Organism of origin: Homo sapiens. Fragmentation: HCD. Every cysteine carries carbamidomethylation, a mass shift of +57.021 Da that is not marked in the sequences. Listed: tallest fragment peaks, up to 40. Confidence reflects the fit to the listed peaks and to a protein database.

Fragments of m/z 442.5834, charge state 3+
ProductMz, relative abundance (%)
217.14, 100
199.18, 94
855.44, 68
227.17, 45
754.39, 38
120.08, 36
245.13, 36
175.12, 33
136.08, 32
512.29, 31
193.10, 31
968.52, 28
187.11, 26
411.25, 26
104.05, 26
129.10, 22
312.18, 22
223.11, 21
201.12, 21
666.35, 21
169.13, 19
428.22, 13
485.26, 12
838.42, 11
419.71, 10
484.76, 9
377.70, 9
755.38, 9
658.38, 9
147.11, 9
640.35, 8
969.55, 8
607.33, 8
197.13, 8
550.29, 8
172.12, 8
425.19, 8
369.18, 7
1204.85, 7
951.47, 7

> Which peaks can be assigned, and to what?
  217.14 internal LM-CO
  199.18 a2+
  855.44 y7+
  227.17 b2+
  754.39 y6+
  245.13 internal LM
  175.12 y1+
  512.29 y4+
  968.52 y8+
  411.25 y3+
  104.05 M immonium
  312.18 y2+
  201.12 internal TV
  428.22 y7++
  838.42 y7-NH3+
  419.71 y7-NH3++
  484.76 y8++
  377.70 y6++
  640.35 y5+
  550.29 y9++
  369.18 y6-NH3++

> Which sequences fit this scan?
1. ILMLTNQTVHR | 99%

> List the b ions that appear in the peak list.
b2.

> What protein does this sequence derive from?
Nuclear pore complex protein Nup160 (NUP160, Q12769), residues 153 to 163.